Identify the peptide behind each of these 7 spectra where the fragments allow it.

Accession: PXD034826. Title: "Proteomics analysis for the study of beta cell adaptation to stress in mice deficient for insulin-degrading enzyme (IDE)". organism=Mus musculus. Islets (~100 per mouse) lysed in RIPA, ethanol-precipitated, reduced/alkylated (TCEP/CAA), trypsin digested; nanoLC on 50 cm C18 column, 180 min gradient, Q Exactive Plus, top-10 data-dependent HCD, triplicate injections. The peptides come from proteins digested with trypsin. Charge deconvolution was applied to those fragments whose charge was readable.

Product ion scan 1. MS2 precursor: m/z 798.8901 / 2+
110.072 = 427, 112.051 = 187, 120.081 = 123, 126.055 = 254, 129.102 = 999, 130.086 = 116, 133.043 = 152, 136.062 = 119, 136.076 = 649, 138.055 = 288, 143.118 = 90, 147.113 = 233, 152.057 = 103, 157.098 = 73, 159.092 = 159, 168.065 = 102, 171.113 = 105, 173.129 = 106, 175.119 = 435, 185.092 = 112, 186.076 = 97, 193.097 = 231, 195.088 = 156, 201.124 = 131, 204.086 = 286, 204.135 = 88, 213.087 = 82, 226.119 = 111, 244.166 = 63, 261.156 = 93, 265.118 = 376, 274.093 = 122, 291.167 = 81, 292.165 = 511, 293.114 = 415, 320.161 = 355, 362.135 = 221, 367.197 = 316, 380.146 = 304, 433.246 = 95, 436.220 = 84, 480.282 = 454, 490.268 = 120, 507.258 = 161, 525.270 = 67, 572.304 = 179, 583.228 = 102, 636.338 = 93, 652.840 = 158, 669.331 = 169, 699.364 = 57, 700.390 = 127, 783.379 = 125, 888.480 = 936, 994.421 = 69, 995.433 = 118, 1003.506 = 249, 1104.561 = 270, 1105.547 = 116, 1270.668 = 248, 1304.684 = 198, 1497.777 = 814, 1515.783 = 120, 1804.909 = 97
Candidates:
  YESLTDPSKLD[+57.0215]SGK 0.45
  YESLTDPSK[+57.0215]LDSGK 0.25
Peak assignments under the best match:
110.072 = 427 = ?, 112.051 = 187 = ?, 120.081 = 123 = ?, 126.055 = 254 = ?, 129.102 = 999 = y1-H2O, 130.086 = 116 = y1-NH3, 133.043 = 152 = ?, 136.062 = 119 = ?, 136.076 = 649 = Y immonium, 138.055 = 288 = ?, 143.118 = 90 = ?, 147.113 = 233 = y1, 152.057 = 103 = ?, 157.098 = 73 = ?, 159.092 = 159 = ?, 168.065 = 102 = ?, 171.113 = 105 = ?, 173.129 = 106 = ?, 175.119 = 435 = ?, 185.092 = 112 = ?, 186.076 = 97 = ?, 193.097 = 231 = ?, 195.088 = 156 = ?, 201.124 = 131 = ?, 204.086 = 286 = ?, 204.135 = 88 = y2, 213.087 = 82 = ?, 226.119 = 111 = ?, 244.166 = 63 = ?, 261.156 = 93 = ?, 265.118 = 376 = a2, 274.093 = 122 = ?, 291.167 = 81 = y3, 292.165 = 511 = ?, 293.114 = 415 = b2, 320.161 = 355 = ?, 362.135 = 221 = b3-H2O, 367.197 = 316 = ?, 380.146 = 304 = b3, 433.246 = 95 = ?, 436.220 = 84 = ?, 480.282 = 454 = ?, 490.268 = 120 = ?, 507.258 = 161 = ?, 525.270 = 67 = ?, 572.304 = 179 = ?, 583.228 = 102 = ?, 636.338 = 93 = ?, 652.840 = 158 = y12²⁺, 669.331 = 169 = ?, 699.364 = 57 = ?, 700.390 = 127 = ?, 783.379 = 125 = ?, 888.480 = 936 = y8, 994.421 = 69 = ?, 995.433 = 118 = ?, 1003.506 = 249 = y9, 1104.561 = 270 = y10, 1105.547 = 116 = ?, 1270.668 = 248 = ?, 1304.684 = 198 = y12, 1497.777 = 814 = ?, 1515.783 = 120 = ?, 1804.909 = 97 = ?

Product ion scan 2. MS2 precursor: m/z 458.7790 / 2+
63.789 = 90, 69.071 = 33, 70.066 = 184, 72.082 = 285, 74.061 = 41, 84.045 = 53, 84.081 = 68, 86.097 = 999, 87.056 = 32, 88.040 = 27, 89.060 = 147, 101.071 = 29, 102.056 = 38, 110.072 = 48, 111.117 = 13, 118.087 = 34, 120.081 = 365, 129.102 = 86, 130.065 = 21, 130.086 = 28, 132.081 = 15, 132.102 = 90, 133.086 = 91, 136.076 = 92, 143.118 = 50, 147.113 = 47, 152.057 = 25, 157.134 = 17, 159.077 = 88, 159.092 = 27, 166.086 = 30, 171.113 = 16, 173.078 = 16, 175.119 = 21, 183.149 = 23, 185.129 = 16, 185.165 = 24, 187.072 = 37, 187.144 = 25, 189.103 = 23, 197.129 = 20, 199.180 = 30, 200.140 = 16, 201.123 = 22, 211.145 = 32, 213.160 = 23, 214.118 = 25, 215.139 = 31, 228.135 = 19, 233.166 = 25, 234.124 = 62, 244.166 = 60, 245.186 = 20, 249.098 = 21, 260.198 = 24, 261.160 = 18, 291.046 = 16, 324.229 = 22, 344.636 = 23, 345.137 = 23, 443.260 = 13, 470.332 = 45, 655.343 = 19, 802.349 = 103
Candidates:
  DAFLPLLK 0.30
Peak assignments:
63.789 = 90 = ?, 69.071 = 33 = ?, 70.066 = 184 = P immonium, 72.082 = 285 = ?, 74.061 = 41 = ?, 84.045 = 53 = ?, 84.081 = 68 = K-NH3 immonium, 86.097 = 999 = L/I immonium, 87.056 = 32 = ?, 88.040 = 27 = a1, 89.060 = 147 = ?, 101.071 = 29 = ?, 102.056 = 38 = ?, 110.072 = 48 = ?, 111.117 = 13 = ?, 118.087 = 34 = ?, 120.081 = 365 = F immonium, 129.102 = 86 = y1-H2O, 130.065 = 21 = ?, 130.086 = 28 = y1-NH3, 132.081 = 15 = ?, 132.102 = 90 = ?, 133.086 = 91 = ?, 136.076 = 92 = ?, 143.118 = 50 = ?, 147.113 = 47 = y1, 152.057 = 25 = ?, 157.134 = 17 = ?, 159.077 = 88 = a2, 159.092 = 27 = ?, 166.086 = 30 = ?, 171.113 = 16 = ?, 173.078 = 16 = ?, 175.119 = 21 = ?, 183.149 = 23 = internal LP-CO, 185.129 = 16 = ?, 185.165 = 24 = ?, 187.072 = 37 = b2, 187.144 = 25 = ?, 189.103 = 23 = ?, 197.129 = 20 = ?, 199.180 = 30 = ?, 200.140 = 16 = ?, 201.123 = 22 = ?, 211.145 = 32 = internal LP, 213.160 = 23 = ?, 214.118 = 25 = ?, 215.139 = 31 = ?, 228.135 = 19 = ?, 233.166 = 25 = internal FL-CO, 234.124 = 62 = ?, 244.166 = 60 = ?, 245.186 = 20 = ?, 249.098 = 21 = ?, 260.198 = 24 = y2, 261.160 = 18 = internal FL, 291.046 = 16 = ?, 324.229 = 22 = internal LPL, 344.636 = 23 = ?, 345.137 = 23 = ?, 443.260 = 13 = ?, 470.332 = 45 = y4, 655.343 = 19 = ?, 802.349 = 103 = ?

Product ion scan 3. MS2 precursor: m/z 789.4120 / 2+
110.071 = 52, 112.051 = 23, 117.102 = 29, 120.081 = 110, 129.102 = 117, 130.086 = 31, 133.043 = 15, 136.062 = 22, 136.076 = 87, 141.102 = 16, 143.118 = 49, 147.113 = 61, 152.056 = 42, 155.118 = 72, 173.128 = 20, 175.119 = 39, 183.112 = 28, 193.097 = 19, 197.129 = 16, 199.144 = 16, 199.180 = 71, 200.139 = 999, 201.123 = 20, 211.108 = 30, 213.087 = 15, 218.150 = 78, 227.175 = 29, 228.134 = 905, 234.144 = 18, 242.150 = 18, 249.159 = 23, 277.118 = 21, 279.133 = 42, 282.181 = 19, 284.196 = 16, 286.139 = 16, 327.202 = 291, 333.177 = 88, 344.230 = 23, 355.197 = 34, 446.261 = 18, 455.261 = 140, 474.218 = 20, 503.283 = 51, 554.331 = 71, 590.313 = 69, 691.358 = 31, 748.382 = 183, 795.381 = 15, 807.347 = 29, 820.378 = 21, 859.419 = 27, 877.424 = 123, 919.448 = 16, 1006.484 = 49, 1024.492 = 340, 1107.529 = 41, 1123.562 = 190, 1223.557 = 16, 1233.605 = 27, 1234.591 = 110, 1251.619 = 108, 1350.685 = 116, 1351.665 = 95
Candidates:
  [+57.0215]-AVVQVFEGTSGIDAK 0.75
Peak assignments:
110.071 = 52 = ?, 112.051 = 23 = ?, 117.102 = 29 = ?, 120.081 = 110 = F immonium, 129.102 = 117 = y1-H2O, 130.086 = 31 = y1-NH3, 133.043 = 15 = ?, 136.062 = 22 = ?, 136.076 = 87 = ?, 141.102 = 16 = ?, 143.118 = 49 = ?, 147.113 = 61 = y1, 152.056 = 42 = ?, 155.118 = 72 = ?, 173.128 = 20 = ?, 175.119 = 39 = ?, 183.112 = 28 = ?, 193.097 = 19 = ?, 197.129 = 16 = ?, 199.144 = 16 = internal VV, 199.180 = 71 = ?, 200.139 = 999 = a2, 201.123 = 20 = y2-NH3, 211.108 = 30 = ?, 213.087 = 15 = ?, 218.150 = 78 = y2, 227.175 = 29 = ?, 228.134 = 905 = b2, 234.144 = 18 = ?, 242.150 = 18 = ?, 249.159 = 23 = ?, 277.118 = 21 = internal FE, 279.133 = 42 = ?, 282.181 = 19 = ?, 284.196 = 16 = ?, 286.139 = 16 = internal GID, 327.202 = 291 = b3, 333.177 = 88 = y3, 344.230 = 23 = ?, 355.197 = 34 = ?, 446.261 = 18 = y4, 455.261 = 140 = b4, 474.218 = 20 = ?, 503.283 = 51 = y5, 554.331 = 71 = b5, 590.313 = 69 = y6, 691.358 = 31 = y7, 748.382 = 183 = y8, 795.381 = 15 = ?, 807.347 = 29 = ?, 820.378 = 21 = ?, 859.419 = 27 = y9-H2O, 877.424 = 123 = y9, 919.448 = 16 = ?, 1006.484 = 49 = y10-H2O, 1024.492 = 340 = y10, 1107.529 = 41 = ?, 1123.562 = 190 = y11, 1223.557 = 16 = ?, 1233.605 = 27 = y12-H2O, 1234.591 = 110 = y12-NH3, 1251.619 = 108 = y12, 1350.685 = 116 = y13, 1351.665 = 95 = ?

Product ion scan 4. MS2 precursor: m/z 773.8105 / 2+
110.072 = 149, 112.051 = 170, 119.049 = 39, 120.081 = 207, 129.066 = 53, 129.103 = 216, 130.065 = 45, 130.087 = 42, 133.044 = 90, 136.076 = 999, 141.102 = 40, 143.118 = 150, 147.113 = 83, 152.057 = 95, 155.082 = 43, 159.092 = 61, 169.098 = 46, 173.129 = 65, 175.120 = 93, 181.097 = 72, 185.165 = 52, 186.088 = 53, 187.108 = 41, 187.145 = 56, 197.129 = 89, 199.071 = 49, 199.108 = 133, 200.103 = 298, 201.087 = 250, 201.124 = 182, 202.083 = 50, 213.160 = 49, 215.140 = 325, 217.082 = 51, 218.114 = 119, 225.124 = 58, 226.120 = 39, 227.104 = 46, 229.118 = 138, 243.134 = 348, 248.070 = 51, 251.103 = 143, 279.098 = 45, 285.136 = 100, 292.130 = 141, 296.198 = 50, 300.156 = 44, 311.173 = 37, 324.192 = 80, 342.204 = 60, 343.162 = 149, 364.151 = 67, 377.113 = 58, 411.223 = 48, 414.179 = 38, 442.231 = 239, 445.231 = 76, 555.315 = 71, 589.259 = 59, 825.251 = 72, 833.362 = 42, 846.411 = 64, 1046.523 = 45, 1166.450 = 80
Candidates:
  ELVSC[+57.0215]SNC[+57.0215]TDYQA 0.90
Mass error: -0.7 ppm
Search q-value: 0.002
Source protein: Serine--tRNA ligase, cytoplasmic (Sars1, P26638)
Cleavage: one end was not made by the enzyme
Peak assignments:
110.072 = 149 = ?, 112.051 = 170 = ?, 119.049 = 39 = ?, 120.081 = 207 = ?, 129.066 = 53 = ?, 129.103 = 216 = ?, 130.065 = 45 = ?, 130.087 = 42 = ?, 133.044 = 90 = C(cam) immonium, 136.076 = 999 = Y immonium, 141.102 = 40 = ?, 143.118 = 150 = ?, 147.113 = 83 = ?, 152.057 = 95 = ?, 155.082 = 43 = ?, 159.092 = 61 = ?, 169.098 = 46 = ?, 173.129 = 65 = ?, 175.120 = 93 = ?, 181.097 = 72 = ?, 185.165 = 52 = ?, 186.088 = 53 = ?, 187.108 = 41 = ?, 187.145 = 56 = ?, 197.129 = 89 = ?, 199.071 = 49 = ?, 199.108 = 133 = ?, 200.103 = 298 = y2-H2O, 201.087 = 250 = y2-NH3, 201.124 = 182 = ?, 202.083 = 50 = ?, 213.160 = 49 = ?, 215.140 = 325 = a2, 217.082 = 51 = ?, 218.114 = 119 = y2, 225.124 = 58 = b2-H2O, 226.120 = 39 = ?, 227.104 = 46 = ?, 229.118 = 138 = ?, 243.134 = 348 = b2, 248.070 = 51 = ?, 251.103 = 143 = ?, 279.098 = 45 = ?, 285.136 = 100 = ?, 292.130 = 141 = ?, 296.198 = 50 = ?, 300.156 = 44 = ?, 311.173 = 37 = ?, 324.192 = 80 = b3-H2O, 342.204 = 60 = b3, 343.162 = 149 = ?, 364.151 = 67 = y3-NH3, 377.113 = 58 = internal C[+57.0215]TD, 411.223 = 48 = b4-H2O, 414.179 = 38 = ?, 442.231 = 239 = ?, 445.231 = 76 = ?, 555.315 = 71 = ?, 589.259 = 59 = ?, 825.251 = 72 = ?, 833.362 = 42 = ?, 846.411 = 64 = ?, 1046.523 = 45 = ?, 1166.450 = 80 = b10

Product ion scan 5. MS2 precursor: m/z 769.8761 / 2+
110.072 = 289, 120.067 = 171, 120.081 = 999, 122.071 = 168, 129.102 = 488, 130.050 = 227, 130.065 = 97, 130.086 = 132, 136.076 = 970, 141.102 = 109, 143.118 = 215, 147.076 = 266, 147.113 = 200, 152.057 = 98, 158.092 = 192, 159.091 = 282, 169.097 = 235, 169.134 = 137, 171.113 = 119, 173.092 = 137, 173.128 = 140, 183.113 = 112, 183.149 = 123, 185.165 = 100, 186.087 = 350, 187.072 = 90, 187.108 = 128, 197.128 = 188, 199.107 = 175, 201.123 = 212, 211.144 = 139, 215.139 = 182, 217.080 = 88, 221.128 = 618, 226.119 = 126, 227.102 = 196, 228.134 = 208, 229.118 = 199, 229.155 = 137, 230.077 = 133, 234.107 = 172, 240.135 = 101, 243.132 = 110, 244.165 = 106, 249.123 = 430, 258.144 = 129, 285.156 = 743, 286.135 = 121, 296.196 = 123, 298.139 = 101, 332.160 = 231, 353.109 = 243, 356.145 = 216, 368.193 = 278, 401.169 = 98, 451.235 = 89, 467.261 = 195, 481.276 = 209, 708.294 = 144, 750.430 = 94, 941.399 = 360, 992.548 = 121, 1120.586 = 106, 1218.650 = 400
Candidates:
  NAVITVPAYFNDSQ 0.60
Peak assignments:
110.072 = 289 = ?, 120.067 = 171 = ?, 120.081 = 999 = F immonium, 122.071 = 168 = ?, 129.102 = 488 = ?, 130.050 = 227 = y1-NH3, 130.065 = 97 = ?, 130.086 = 132 = ?, 136.076 = 970 = Y immonium, 141.102 = 109 = ?, 143.118 = 215 = ?, 147.076 = 266 = y1, 147.113 = 200 = ?, 152.057 = 98 = ?, 158.092 = 192 = a2, 159.091 = 282 = ?, 169.097 = 235 = ?, 169.134 = 137 = ?, 171.113 = 119 = ?, 173.092 = 137 = ?, 173.128 = 140 = ?, 183.113 = 112 = ?, 183.149 = 123 = ?, 185.165 = 100 = ?, 186.087 = 350 = b2, 187.072 = 90 = ?, 187.108 = 128 = ?, 197.128 = 188 = ?, 199.107 = 175 = ?, 201.123 = 212 = ?, 211.144 = 139 = ?, 215.139 = 182 = ?, 217.080 = 88 = y2-NH3, 221.128 = 618 = ?, 226.119 = 126 = ?, 227.102 = 196 = ?, 228.134 = 208 = ?, 229.118 = 199 = ?, 229.155 = 137 = ?, 230.077 = 133 = ?, 234.107 = 172 = y2, 240.135 = 101 = ?, 243.132 = 110 = ?, 244.165 = 106 = ?, 249.123 = 430 = ?, 258.144 = 129 = ?, 285.156 = 743 = b3, 286.135 = 121 = ?, 296.196 = 123 = ?, 298.139 = 101 = ?, 332.160 = 231 = internal PAY, 353.109 = 243 = ?, 356.145 = 216 = ?, 368.193 = 278 = ?, 401.169 = 98 = ?, 451.235 = 89 = ?, 467.261 = 195 = ?, 481.276 = 209 = b5-H2O, 708.294 = 144 = internal PAYFND, 750.430 = 94 = ?, 941.399 = 360 = y8, 992.548 = 121 = ?, 1120.586 = 106 = ?, 1218.650 = 400 = ?

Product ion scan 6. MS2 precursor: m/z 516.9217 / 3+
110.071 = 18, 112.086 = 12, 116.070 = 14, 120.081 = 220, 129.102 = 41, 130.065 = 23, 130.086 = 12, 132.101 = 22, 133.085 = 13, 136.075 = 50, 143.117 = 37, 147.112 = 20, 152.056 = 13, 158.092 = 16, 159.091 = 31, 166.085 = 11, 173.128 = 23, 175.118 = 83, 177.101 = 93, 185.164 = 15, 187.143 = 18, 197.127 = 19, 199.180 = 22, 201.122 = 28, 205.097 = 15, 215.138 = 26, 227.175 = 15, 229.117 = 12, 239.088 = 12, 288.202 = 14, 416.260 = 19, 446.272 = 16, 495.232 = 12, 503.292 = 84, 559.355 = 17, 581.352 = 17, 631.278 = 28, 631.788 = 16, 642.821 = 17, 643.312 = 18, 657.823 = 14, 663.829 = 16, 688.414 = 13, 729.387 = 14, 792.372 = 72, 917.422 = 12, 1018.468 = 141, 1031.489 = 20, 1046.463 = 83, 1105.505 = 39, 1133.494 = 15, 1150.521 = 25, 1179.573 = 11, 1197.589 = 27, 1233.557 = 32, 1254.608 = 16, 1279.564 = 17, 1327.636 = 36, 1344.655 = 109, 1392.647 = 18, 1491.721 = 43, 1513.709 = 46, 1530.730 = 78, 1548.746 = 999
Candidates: none found

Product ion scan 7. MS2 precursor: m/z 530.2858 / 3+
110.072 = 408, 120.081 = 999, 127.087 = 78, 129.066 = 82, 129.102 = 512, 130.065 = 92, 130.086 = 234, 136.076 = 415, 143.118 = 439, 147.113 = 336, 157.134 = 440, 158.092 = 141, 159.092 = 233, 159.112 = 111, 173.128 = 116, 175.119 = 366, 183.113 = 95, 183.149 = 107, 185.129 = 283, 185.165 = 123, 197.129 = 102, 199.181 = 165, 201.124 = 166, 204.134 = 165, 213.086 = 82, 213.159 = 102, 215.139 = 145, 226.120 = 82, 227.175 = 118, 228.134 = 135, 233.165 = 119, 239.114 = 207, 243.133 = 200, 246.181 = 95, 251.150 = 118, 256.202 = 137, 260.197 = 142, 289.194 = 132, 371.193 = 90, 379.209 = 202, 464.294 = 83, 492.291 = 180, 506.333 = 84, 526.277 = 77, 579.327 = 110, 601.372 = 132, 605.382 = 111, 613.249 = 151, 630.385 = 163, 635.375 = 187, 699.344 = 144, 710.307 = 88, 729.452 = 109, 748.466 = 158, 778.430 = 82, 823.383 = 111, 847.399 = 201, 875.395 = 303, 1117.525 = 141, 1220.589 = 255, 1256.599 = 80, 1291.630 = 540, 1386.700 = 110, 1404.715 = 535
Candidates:
  EEDKEPLIELFVK 0.90
Mass error: -2.5 ppm
Peak assignments:
110.072 = 408 = ?, 120.081 = 999 = F immonium, 127.087 = 78 = ?, 129.066 = 82 = ?, 129.102 = 512 = y1-H2O, 130.065 = 92 = ?, 130.086 = 234 = y1-NH3, 136.076 = 415 = ?, 143.118 = 439 = ?, 147.113 = 336 = y1, 157.134 = 440 = ?, 158.092 = 141 = ?, 159.092 = 233 = ?, 159.112 = 111 = ?, 173.128 = 116 = ?, 175.119 = 366 = ?, 183.113 = 95 = ?, 183.149 = 107 = ?, 185.129 = 283 = ?, 185.165 = 123 = ?, 197.129 = 102 = y3²⁺, 199.181 = 165 = ?, 201.124 = 166 = ?, 204.134 = 165 = ?, 213.086 = 82 = ?, 213.159 = 102 = ?, 215.139 = 145 = ?, 226.120 = 82 = ?, 227.175 = 118 = ?, 228.134 = 135 = ?, 233.165 = 119 = ?, 239.114 = 207 = ?, 243.133 = 200 = ?, 246.181 = 95 = y2, 251.150 = 118 = ?, 256.202 = 137 = ?, 260.197 = 142 = ?, 289.194 = 132 = ?, 371.193 = 90 = ?, 379.209 = 202 = ?, 464.294 = 83 = ?, 492.291 = 180 = ?, 506.333 = 84 = y4, 526.277 = 77 = ?, 579.327 = 110 = ?, 601.372 = 132 = ?, 605.382 = 111 = ?, 613.249 = 151 = b5-H2O, 630.385 = 163 = ?, 635.375 = 187 = y5, 699.344 = 144 = ?, 710.307 = 88 = ?, 729.452 = 109 = ?, 748.466 = 158 = y6, 778.430 = 82 = ?, 823.383 = 111 = b7-H2O, 847.399 = 201 = ?, 875.395 = 303 = ?, 1117.525 = 141 = ?, 1220.589 = 255 = ?, 1256.599 = 80 = ?, 1291.630 = 540 = ?, 1386.700 = 110 = ?, 1404.715 = 535 = ?